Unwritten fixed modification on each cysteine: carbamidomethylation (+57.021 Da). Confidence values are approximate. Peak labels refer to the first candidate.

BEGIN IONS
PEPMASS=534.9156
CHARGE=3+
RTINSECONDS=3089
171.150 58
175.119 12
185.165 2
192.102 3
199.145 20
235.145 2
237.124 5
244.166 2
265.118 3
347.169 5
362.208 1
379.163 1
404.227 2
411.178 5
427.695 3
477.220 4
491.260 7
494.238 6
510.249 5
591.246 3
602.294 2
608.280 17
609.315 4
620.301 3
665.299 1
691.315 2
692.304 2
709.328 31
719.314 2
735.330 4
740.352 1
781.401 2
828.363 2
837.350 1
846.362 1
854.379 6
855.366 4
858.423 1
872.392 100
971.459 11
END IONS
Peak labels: 175.119 y1 | 404.227 y3 | 491.260 y4 | 620.301 y5 | 735.330 y6 | 411.178 b3 | 510.249 b4 | 609.315 b5 | 740.352 b6 | 237.124 y4-H2O^2 | 602.294 y5-H2O | 846.362 y7-NH3
Likeliest peptide: SWHVVMQDESTQR
P(correct): 0.99
Monoisotopic mass: 1601.7256 Da | Precursor error: -0.4 ppm | Cleavages seen: 9 of 12 | Order not fixed by the main ion series: S1-H3, T11-Q12
Likely also present: VVYTNFGDR, 2+, precursor 535.77. Ions: 199.145 b2 | 347.169 y3 | 362.208 b3 | 494.238 y4 | 608.280 y5 | 709.328 y6 | 872.392 y7 | 971.459 y8

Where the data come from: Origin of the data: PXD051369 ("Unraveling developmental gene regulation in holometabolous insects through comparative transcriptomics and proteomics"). The sample derives from Bombyx mori. Sample details: material: whole animal; time: pupa, day 3 post-pupation; stage: pupa. Peptides were generated by digestion with trypsin. Instrument = Orbitrap Exploris 480; fragmentation = HCD.